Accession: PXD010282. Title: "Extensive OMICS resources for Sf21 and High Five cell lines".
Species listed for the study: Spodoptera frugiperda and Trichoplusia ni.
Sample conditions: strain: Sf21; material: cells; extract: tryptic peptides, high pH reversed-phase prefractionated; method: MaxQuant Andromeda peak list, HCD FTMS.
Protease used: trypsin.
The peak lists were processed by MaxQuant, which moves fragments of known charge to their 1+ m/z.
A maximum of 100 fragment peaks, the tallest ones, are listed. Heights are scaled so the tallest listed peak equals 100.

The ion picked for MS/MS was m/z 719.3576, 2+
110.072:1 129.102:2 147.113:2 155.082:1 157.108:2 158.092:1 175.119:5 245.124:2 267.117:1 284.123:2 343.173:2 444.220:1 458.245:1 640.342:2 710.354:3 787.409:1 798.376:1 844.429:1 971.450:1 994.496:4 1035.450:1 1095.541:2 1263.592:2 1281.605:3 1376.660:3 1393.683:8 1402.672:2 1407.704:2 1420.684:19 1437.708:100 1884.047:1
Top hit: RGETPVFGSSSASR [99%]
Modifications: none | Monoisotopic mass: 1436.7008 Da | Precursor mass error: -0.1 ppm | Explained intensity: 73% | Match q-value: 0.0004 | Neutral mass: 1436.701 Da
Interpreted peaks: 157.108 y1-H2O | 158.092 y1-NH3 | 175.119 y1 | 245.124 y2-NH3 | 343.173 b3 | 444.220 b4 | 640.342 b6 | 710.354 prec-H2O²⁺ | 787.409 b7 | 798.376 y8 | 844.429 b8 | 994.496 y10 | 1095.541 y11 | 1263.592 b13 | 1281.605 y13 | 1437.708 prec